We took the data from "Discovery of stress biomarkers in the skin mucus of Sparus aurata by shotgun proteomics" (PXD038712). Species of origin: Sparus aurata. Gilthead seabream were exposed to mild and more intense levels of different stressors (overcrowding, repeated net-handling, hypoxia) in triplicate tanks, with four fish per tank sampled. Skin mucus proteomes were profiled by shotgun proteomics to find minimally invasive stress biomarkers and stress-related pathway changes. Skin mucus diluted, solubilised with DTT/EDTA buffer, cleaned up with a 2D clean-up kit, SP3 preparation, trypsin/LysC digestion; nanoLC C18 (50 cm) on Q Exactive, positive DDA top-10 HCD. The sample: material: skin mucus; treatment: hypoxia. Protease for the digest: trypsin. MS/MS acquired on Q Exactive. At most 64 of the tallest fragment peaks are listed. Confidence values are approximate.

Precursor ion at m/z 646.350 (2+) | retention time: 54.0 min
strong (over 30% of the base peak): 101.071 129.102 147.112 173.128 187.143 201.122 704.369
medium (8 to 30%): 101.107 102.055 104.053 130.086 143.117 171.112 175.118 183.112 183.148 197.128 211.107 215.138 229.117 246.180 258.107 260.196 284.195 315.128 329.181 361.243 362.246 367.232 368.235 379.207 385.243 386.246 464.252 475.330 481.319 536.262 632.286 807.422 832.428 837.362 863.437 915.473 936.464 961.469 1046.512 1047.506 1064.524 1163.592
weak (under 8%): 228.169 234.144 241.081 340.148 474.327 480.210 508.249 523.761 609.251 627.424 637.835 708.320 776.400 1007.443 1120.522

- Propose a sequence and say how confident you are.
  KVQETLESMVK, secure

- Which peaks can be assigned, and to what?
  129.10 is y1-H2O; 101.07 is imm Q; 147.11 is y1; 1064.52 is y9; 130.09 is y1-NH3; 104.05 is imm M; 1163.59 is y10; 246.18 is y2; 1047.51 is y9-NH3; 464.25 is y4; 936.46 is y8; 102.06 is imm E; 1046.51 is b9; 807.42 is y7; 101.11 is a1; 915.47 is b8; 228.17 is b2; 637.84 is parent-NH3 2+; 523.76 is b9 2+
Likely interfering peptide: EVEVEVESMDK [z=2] - 229.12 is b2; 480.21 is y4; 609.25 is y5; 708.32 is y6; 837.36 is y7